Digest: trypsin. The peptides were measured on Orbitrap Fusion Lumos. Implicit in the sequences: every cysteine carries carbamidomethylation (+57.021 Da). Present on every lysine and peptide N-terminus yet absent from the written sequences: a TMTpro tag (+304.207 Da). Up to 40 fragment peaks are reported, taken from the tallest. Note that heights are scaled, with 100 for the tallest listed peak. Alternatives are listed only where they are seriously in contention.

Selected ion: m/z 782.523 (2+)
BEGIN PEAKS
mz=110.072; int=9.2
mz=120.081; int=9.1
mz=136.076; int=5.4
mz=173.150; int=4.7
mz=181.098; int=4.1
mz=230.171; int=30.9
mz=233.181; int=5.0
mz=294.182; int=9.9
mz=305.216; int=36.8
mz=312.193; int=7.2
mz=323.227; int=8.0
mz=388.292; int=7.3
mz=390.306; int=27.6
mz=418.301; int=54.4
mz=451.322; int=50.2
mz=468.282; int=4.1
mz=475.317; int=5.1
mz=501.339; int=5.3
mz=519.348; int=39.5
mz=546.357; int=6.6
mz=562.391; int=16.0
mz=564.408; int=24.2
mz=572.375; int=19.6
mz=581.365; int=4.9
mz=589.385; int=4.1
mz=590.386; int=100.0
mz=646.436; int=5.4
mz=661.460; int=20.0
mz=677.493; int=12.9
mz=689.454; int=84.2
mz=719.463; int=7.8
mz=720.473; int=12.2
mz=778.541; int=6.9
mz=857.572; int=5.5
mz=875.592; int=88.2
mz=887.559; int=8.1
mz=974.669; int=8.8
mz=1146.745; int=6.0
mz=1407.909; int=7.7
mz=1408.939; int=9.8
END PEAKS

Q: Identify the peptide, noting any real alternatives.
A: ITAVPTLLK
P(correct): 99%

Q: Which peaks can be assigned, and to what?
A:
int. PTL-H2O: 294.182
whole tag: 305.216
int. PTL: 312.193
a1: 390.306
b1: 418.301
y1: 451.322
b2-H2O: 501.339
b2: 519.348
a3: 562.391
y2: 564.408
b3-H2O: 572.375
b3: 590.386
a4: 661.460
y3: 677.493
b4: 689.454
y4: 778.541
y5: 875.592
b6: 887.559
y6: 974.669
y8: 1146.745

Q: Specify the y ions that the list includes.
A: y1, y2, y3, y4, y5, y6 and y8.

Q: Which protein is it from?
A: Thioredoxin domain-containing protein 17 (Txndc17, Q9CQM5), residues 90 to 98.

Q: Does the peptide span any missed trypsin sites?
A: Count: 0.

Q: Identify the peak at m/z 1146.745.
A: m/z 1146.745 is identified as y8, representing the last 8 residues (TAVPTLLK), charge 1+.